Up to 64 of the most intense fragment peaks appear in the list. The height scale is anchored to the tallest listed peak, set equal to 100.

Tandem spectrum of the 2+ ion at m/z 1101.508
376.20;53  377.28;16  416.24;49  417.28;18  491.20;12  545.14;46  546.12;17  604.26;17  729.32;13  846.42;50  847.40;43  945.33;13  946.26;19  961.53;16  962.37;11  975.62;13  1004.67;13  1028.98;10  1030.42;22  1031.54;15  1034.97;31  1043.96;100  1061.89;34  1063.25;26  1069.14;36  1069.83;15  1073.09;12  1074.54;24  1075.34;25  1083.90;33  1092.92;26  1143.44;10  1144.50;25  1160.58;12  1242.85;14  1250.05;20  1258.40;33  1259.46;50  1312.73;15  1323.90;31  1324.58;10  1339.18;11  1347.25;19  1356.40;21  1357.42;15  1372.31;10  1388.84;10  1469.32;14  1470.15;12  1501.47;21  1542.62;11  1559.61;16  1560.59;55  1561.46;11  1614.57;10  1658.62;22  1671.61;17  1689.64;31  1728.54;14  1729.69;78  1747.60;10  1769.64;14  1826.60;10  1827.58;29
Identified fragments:
y1 +K[+229.1629]: 376.20
y2 +D: 491.20
y3 +I: 604.26
y5 +LE: 846.42
y6 +D: 961.53
y11: 1560.59
b2 +[+229.1629]-AD: 416.24
b3 +E: 545.14
b5 +PS: 729.32
b7 +SE: 945.33
b8 +E: 1074.54
b10 +S[+79.9663]D: 1356.40
b14: 1826.60
y7-H3PO4: 1030.42
y11-H2O: 1542.62
y12-H3PO4: 1559.61
y13-NH3: 1769.64
b9-H3PO4: 1143.44
b10-H3PO4: 1258.40
y1 M+1: 377.28
b2 M+1: 417.28
b3 M+1: 546.12
y6 M+1: 962.37
y7-H3PO4 M+1: 1031.54
b10 M+1: 1357.42
y11 M+1: 1561.46
Proposed peptides:
- [+229.1629]-ADEPSSEES[+79.9663]DLEIDK[+229.1629] (confidence 98%)
Formula: C83[13C]8H147N18[15N]2O40P
Monoisotopic mass: 2201.0030 Da
Bond coverage: 11 of 14
Order not fixed by the main ion series: A1-D2, S6-E7, L11-E12

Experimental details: The sample is from Homo sapiens. Recorded for this sample: material: liver biopsy; clinical group: chronic hepatitis C virus infection; treatment: before and after direct-acting antiviral therapy mixed in TMT plex. These spectra were measured on Orbitrap Fusion. MS2 resolution: low (0.5 m/z tolerance).